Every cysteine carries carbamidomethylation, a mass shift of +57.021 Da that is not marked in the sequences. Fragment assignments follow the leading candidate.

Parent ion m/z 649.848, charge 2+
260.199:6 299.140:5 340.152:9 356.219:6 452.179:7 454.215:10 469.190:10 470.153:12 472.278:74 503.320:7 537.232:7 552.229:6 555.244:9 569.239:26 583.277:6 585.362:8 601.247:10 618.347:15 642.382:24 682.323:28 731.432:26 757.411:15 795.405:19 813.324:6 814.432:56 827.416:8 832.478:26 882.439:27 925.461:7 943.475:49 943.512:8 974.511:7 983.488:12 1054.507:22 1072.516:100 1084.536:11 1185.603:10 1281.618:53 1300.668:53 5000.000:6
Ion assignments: y2 (260.199), b3 (356.219), y4 (472.278), y5 (585.362), y6 (642.382), y7 (757.411), y8 (814.432), b8 (827.416), y9-18 (925.461), y9 (943.475), y10-18 (1054.507), y10 (1072.516), y11 (1185.603)
Candidates, best first: {"LIEEGDGLPDLK": "99%"}
Monoisotopic mass: 1297.6765 Da | Explained intensity: 48% | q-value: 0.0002 | Neutral mass: 1297.681 Da | Residues whose order the peaks leave open: P9-D10, L11-K12

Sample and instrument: The specimen is from Adineta vaga. Experimental condition: material: whole animal soluble protein extract. Digestion protease: trypsin. Instrument: timsTOF Pro.